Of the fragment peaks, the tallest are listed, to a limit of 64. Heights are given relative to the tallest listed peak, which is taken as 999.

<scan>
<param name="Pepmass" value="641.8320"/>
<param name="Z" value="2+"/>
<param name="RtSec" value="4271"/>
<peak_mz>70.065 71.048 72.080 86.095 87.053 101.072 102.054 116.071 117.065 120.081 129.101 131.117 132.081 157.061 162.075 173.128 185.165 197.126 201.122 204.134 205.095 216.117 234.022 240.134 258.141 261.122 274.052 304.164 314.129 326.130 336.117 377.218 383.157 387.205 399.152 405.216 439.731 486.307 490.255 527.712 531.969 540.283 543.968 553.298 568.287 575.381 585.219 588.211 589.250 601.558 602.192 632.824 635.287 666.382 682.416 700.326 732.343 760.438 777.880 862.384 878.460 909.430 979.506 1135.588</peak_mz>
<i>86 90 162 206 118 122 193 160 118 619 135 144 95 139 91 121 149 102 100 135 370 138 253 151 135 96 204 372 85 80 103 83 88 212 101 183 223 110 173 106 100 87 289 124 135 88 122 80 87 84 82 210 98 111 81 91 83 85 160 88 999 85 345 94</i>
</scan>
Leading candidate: FGVTPDITTFGK [probable, 90%]
Modified residues: none; Molecular formula: C60H91N13O18; Share of listed intensity explained: 50%; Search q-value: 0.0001; Source protein: Glutamate-1-semialdehyde 2,1-aminomutase (hemL, I3R0S2); Protein positions: 252-263; Organism: Haloferax mediterranei; Order not shown by the fragments: P5-D6, T8-F10, G11-K12
Annotation: y2 204.134, y5 553.298, y6 666.382, y8 878.460, y8^2+ 439.731, y9 979.506, y9^2+ 490.255, y11 1135.588, b2 205.095, b3 304.164, b4 405.216, y1-18 129.101, b4-18 387.205, a4 377.218, precursor-18^2+ 632.824, VT-28 internal 173.128, VT internal 201.122, P immonium 70.065, V immonium 72.080, L/I immonium 86.095, F immonium 120.081

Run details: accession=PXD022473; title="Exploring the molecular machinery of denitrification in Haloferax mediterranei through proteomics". Sample: Haloferax mediterranei ATCC 33500. Sample details: strain: R-4 (ATCC 33500); material: membrane fraction (detergent micelles); genotype: wild type; treatment: anaerobic with 50 mM nitrate (denitrifying); time: 6 days anaerobic incubation; medium: 20% salt water with 0.5% yeast extract; extract: Triton X-100 solubilised membrane proteins; method: reversed-phase peptide LC, positive ESI QTOF, Auto MS/MS. Protein digestion was performed with trypsin. Fragmentation type: CID.